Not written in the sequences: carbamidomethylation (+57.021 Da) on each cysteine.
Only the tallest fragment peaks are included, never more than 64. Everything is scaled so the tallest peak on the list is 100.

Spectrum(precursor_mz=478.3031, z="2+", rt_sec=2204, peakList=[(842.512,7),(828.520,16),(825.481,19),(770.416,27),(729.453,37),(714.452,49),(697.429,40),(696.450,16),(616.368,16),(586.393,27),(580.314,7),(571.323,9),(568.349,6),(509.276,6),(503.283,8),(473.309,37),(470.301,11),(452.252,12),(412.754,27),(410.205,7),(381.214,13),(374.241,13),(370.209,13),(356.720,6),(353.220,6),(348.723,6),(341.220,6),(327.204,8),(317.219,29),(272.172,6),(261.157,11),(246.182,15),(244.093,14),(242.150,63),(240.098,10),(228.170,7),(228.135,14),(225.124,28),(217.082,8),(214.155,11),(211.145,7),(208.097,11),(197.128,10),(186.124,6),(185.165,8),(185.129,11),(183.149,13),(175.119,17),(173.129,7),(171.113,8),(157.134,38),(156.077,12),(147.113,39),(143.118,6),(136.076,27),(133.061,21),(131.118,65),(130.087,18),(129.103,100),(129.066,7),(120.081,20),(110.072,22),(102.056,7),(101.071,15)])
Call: LQQIGVAVK (confident)
Calculated mass: 954.5862 Da; Precursor error: +5.7 ppm; Intensity explained: 47%; Bonds covered: 7 of 8; Peptide ends: one end was not made by the enzyme
Annotation: imm(Q) 101.07; y1-H2O 129.10; y1-NH3 130.09; y1 147.11; a2 214.16; b2-NH3 225.12; int(GVA) 228.14; y2-H2O 228.17; b2 242.15; y2 246.18; y3 317.22; int(GVAV) 327.20; int(IGVA) 341.22; b3 370.21; y5 473.31; y6 586.39; y7-NH3 697.43; y7 714.45; y8-NH3 825.48; y8 842.51

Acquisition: Enzyme used for proteolysis: trypsin. Fragmentation by HCD; spectra measured on Q Exactive.